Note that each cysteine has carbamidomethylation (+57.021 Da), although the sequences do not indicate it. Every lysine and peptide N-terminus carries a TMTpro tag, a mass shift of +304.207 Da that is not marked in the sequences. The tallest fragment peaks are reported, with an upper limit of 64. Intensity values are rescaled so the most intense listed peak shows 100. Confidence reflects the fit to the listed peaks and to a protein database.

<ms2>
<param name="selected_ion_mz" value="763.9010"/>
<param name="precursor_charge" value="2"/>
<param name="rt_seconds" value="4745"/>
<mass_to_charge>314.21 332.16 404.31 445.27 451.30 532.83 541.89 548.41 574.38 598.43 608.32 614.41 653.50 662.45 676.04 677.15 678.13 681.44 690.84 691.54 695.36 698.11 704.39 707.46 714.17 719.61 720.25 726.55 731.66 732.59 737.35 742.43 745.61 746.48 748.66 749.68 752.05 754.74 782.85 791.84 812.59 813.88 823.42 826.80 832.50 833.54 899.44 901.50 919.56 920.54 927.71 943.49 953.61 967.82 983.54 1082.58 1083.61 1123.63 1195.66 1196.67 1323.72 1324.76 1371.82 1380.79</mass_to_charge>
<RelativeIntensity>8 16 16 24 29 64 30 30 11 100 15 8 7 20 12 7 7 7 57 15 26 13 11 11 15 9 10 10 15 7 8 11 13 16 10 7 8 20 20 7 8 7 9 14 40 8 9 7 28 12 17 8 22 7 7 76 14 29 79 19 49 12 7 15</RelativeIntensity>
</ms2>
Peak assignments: 332.16 y3, 445.27 y4, 608.32 y5, 695.36 y6, 823.42 y7, 1123.63 y9, 404.31 b1, 704.39 b3, 832.50 b4, 919.56 b5, 1082.58 b6, 1195.66 b7, 1323.72 b8, 1380.79 b9, 314.21 y3-H2O, 901.50 b5-H2O, 754.74 precursor-H2O(2+), 833.54 b4+i, 920.54 b5+i, 1083.61 b6+i, 1196.67 b7+i, 1324.76 b8+i
Peptide: VNWQSYLQGQ
Estimated probability: 99%
Alternative assignments: n/a
Mods: only the fixed ones | Formula: C63[13C]7H104N16[15N]2O20 | Theoretical neutral mass: 1525.7850 Da | Error: +1.6 ppm | Matched intensity: 43% | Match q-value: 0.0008 | Neutral mass: 1525.787 Da | Termini: one end was not made by the enzyme | Residues whose order the peaks leave open: N2-W3

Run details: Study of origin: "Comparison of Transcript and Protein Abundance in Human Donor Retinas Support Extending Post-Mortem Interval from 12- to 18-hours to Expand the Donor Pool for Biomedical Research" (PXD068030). Organism of origin: Homo sapiens. Sample details: material: retina (macular punch inferior to fovea); mixed in multiplex: post-mortem interval 12 h and 18 h, 7 donors; fraction: high pH fraction 30% acetonitrile. Digest: trypsin. MS2 spectra: CID, acquired on Orbitrap Eclipse. Fragments were measured at unit resolution, so match them within 0.5 m/z.